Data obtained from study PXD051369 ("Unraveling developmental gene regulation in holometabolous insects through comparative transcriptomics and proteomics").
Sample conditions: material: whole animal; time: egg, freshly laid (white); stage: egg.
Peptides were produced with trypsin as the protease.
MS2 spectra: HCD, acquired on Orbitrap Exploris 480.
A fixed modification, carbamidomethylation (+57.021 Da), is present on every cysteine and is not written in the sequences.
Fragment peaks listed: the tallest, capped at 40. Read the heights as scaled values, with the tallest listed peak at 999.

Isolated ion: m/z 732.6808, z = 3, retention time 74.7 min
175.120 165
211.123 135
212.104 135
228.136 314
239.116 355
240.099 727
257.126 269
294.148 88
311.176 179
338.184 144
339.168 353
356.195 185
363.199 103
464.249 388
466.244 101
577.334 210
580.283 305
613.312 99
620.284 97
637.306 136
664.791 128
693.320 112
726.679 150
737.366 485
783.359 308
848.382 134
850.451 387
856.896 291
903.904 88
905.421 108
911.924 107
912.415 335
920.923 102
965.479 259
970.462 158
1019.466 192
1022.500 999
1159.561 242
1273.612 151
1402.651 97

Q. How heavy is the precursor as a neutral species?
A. 2195.021 Da, calculated as (m/z − 1.00728) × 3.

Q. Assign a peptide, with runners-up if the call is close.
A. QQVQFYENHGDICITTSR (99%)

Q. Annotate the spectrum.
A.
y1+ 175.120
internal QV 228.136
b2-H2O+ 239.116
b2-NH3+ 240.099
b2+ 257.126
b3-H2O+ 338.184
b3-NH3+ 339.168
b3+ 356.195
y3+ 363.199
y4+ 464.249
b4-H2O+ 466.244
y5+ 577.334
y10++ 580.283
b5-H2O+ 613.312
y11++ 637.306
b11-H2O++ 664.791
y12-NH3++ 693.320
prec-H2O+++ 726.679
y6+ 737.366
y13++ 783.359
y14-NH3++ 848.382
y7+ 850.451
y14++ 856.896
b7-H2O+ 905.421
y15-H2O++ 911.924
y15-NH3++ 912.415
y15++ 920.923
y8+ 965.479
y16++ 970.462
b8-H2O+ 1019.466
y9+ 1022.500
y10+ 1159.561
y11+ 1273.612
y12+ 1402.651

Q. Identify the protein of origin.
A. Vitellogenin (VG, Q27309), residues 1703 to 1720; number of other genes with the same peptide: 1.